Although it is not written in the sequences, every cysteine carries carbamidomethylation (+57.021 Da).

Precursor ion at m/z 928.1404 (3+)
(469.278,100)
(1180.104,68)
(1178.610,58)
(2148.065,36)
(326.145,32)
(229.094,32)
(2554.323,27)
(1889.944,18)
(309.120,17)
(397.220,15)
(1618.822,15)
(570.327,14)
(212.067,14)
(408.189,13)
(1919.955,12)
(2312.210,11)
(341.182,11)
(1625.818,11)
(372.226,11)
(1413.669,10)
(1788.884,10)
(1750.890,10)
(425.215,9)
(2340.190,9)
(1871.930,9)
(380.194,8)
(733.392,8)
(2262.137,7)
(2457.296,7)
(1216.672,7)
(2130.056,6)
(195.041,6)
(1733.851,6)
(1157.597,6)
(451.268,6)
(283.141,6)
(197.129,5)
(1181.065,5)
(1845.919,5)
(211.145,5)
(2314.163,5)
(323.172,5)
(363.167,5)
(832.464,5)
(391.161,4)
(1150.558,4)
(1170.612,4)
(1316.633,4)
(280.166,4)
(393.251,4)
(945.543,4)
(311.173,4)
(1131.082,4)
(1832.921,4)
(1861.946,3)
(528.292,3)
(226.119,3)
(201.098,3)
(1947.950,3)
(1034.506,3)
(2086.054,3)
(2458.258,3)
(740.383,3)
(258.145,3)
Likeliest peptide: NNPVPIS(fo)ISVDTWDRDIVYTPPQK (likely, 65%) / NNPVPISIS(fo)VDTWDRDIVYTPPQK (unlikely, 25%)
Protein: Biotin carboxylase (SMACR_09567, A0A8S8ZG96)
Position in protein: 1838-1861
Species: Sordaria macrospora
Annotated peaks for the leading candidate:
372.226	y3
469.278	y4
570.327	y5
733.392	y6
832.464	y7
945.543	y8
1216.672	y10
1618.822	y13
1733.851	y14
1832.921	y15
1919.955	y16
2148.065	y18
1131.082	y19²⁺
2457.296	y21
2554.323	y22
229.094	b2
326.145	b3
425.215	b4
2314.163	b20
258.145	y2-NH3
451.268	y4-H2O
2130.056	y18-H2O
2340.190	y20-H2O
1170.612	y20-H2O²⁺
212.067	b2-NH3
309.120	b3-NH3
408.189	b4-NH3
201.098	a2
397.220	a4
197.129	internal PV
211.145	internal PI
226.119	internal PQ
311.173	internal NPV
323.172	internal PPQ

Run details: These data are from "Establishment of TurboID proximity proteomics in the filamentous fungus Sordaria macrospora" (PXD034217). The sample was prepared from Sordaria macrospora. The sample: material: mycelium; medium: Sordaria Westergaard's medium with 50 nM biotin and 40 mg/L arginine; time: 4 days growth; treatment: biotin boost 10 µM, 30 min; extract: biotin affinity purification (Strep-Tactin). Digestion: trypsin. Instrument: Q Exactive HF. Fragment m/z values are singly charged equivalents where a charge could be assigned, and as recorded otherwise.